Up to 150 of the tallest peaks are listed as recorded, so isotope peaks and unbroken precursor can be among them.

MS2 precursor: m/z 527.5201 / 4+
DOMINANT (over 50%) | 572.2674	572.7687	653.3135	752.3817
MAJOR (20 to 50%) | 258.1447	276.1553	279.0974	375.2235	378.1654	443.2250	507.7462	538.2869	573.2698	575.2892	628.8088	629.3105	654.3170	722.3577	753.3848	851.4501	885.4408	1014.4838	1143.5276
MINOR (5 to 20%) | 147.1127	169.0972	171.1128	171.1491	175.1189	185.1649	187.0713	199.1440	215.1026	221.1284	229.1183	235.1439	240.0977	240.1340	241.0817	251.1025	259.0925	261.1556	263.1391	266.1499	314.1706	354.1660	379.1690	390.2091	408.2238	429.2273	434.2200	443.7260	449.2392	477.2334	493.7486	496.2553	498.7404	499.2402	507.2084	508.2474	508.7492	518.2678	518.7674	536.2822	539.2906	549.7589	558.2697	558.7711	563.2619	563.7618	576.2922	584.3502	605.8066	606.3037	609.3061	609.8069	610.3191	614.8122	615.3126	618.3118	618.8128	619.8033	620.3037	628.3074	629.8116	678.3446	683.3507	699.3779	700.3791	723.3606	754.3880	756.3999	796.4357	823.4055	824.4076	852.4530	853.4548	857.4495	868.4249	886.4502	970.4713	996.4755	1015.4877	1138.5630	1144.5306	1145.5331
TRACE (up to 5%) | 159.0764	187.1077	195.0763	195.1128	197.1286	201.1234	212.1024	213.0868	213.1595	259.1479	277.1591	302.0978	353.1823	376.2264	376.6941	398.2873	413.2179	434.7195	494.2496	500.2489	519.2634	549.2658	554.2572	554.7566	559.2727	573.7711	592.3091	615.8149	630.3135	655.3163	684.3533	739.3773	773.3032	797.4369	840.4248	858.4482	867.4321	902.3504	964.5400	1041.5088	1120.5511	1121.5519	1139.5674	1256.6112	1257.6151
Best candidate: KLRGEDGEEELVVDYVEK (0.99)
Mods: none | Formula: C91H147N23O34 | Calculated monoisotopic mass: 2106.0481 Da | Precursor error: +1.5 ppm | Cleavages seen: 14 of 17 | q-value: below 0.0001 | Protein match: 10-formyltetrahydrofolate dehydrogenase (aldh1l1, A0A8P4KKV0) | Protein positions: 393-410 | Neutral mass: 2106.051 Da
Ions assigned: 147.1127: y1, 276.1553: y2, 375.2235: y3, 538.2869: y4, 653.3135: y5, 752.3817: y6, 376.6941: y6(2+), 851.4501: y7, 964.5400: y8, 398.2873: b3, 584.3502: b5, 699.3779: b6, 756.3999: b7, 885.4408: b8, 443.2250: b8(2+), 1014.4838: b9, 507.7462: b9(2+), 1143.5276: b10, 572.2674: b10(2+), 1256.6112: b11, 628.8088: b11(2+), 678.3446: b12(2+), 258.1447: y2-H2O, 739.3773: b7-NH3, 867.4321: b8-H2O, 434.2200: b8-H2O(2+), 996.4755: b9-H2O, 498.7404: b9-H2O(2+), 563.2619: b10-H2O(2+), 619.8033: b11-H2O(2+), 857.4495: a8, 159.0764: internal-GE-CO, 171.1491: internal-VV-CO, 185.1649: internal-LV-CO, 187.0713: internal-GE, 187.1077: internal-VD-CO, 199.1440: internal-VV, 201.1234: internal-VE-CO, 213.1595: internal-LV, 215.1026: internal-VD, 229.1183: internal-VE, 235.1439: internal-YV-CO, 241.0817: internal-EE-H2O, 251.1025: internal-DY-CO, 259.0925: internal-EE, 263.1391: internal-YV, 279.0974: internal-DY, 302.0978: internal-GED, 314.1706: internal-VVD, 378.1654: internal-VDY, 477.2334: internal-VVDY, 507.2084: internal-DYVE, 259.1479: y2-H2O 13C, 277.1591: y2 13C, 376.2264: y3 13C, 379.1690: internal-VDY 13C, 434.7195: b8-H2O(2+) 13C, 443.7260: b8(2+) 13C, 499.2402: b9-H2O(2+) 13C, 508.2474: b9(2+) 13C, 508.7492: b9(2+) 13C2, 539.2906: y4 13C, 563.7618: b10-H2O(2+) 13C, 572.7687: b10(2+) 13C, 573.2698: b10(2+) 13C2, 573.7711: b10(2+) 13C3, 620.3037: b11-H2O(2+) 13C, 629.3105: b11(2+) 13C, 629.8116: b11(2+) 13C2, 630.3135: b11(2+) 13C3, 654.3170: y5 13C, 655.3163: y5 13C2, 700.3791: b6 13C, 753.3848: y6 13C, 754.3880: y6 13C2, 852.4530: y7 13C, 853.4548: y7 13C2, 858.4482: a8 13C, 886.4502: b8 13C, 1015.4877: b9 13C, 1144.5306: b10 13C, 1145.5331: b10 13C2, 1257.6151: b11 13C

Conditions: Source organism: Dicentrarchus labrax. Experimental condition: material: liver; time: 85 days of feeding. Proteolysis was carried out with trypsin. Which instrument? Q Exactive.